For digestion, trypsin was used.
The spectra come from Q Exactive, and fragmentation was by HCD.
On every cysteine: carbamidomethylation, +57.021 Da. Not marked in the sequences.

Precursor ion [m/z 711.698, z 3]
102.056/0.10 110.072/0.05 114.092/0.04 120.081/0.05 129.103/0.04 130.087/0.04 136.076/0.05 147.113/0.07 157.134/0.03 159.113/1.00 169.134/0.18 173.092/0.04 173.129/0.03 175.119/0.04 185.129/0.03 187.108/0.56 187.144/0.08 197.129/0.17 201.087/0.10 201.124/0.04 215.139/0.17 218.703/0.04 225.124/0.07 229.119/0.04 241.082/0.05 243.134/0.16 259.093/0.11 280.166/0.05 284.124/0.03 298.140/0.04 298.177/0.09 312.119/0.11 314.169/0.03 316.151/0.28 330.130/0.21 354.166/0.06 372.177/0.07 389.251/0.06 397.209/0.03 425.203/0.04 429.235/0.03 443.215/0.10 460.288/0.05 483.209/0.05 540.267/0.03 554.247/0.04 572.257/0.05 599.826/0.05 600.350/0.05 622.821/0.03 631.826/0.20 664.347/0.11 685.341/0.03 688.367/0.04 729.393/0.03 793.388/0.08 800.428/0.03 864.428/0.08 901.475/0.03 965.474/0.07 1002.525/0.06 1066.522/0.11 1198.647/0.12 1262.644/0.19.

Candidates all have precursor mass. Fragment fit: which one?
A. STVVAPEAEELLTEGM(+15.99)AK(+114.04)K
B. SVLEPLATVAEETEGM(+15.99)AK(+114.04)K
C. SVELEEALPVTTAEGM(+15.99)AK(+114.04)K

Best fit: C

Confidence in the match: firm
Marked peaks:
- imm(E), 102.06
- y1-18, 129.10
- y1-17, 130.09
- y1, 147.11
- internal AL-28, 157.13
- a2, 159.11
- internal PV-28, 169.13
- internal TA, 173.09
- internal VT-28, 173.13
- internal AL, 185.13
- b2, 187.11
- internal PV, 197.13
- internal EA, 201.09
- internal VT, 201.12
- internal EL-28, 215.14
- internal EL-18, 225.12
- internal VE, 229.12
- internal EE-18, 241.08
- internal EL, 243.13
- internal EE, 259.09
- internal PVT-18, 280.17
- b3-18, 298.14
- internal PVT, 298.18
- internal EEA-18, 312.12
- internal EAL, 314.17
- b3, 316.15
- internal EEA, 330.13
- internal ELE-18, 354.17
- internal ELE, 372.18
- y2, 389.25
- b4, 429.24
- internal LEEA, 443.22
- y3, 460.29
- b5-18, 540.27
- y11-64^2, 599.83
- y5-64, 600.35
- y11-18^2, 622.82
- y11^2, 631.83
- y5, 664.35
- y12^2, 688.37
- y6-64, 729.39
- y6, 793.39
- y7-64, 800.43
- y7, 864.43
- y8-64, 901.48
- y8, 965.47
- y9-64, 1002.53
- y9, 1066.52
- y11-64, 1198.65
- y11, 1262.64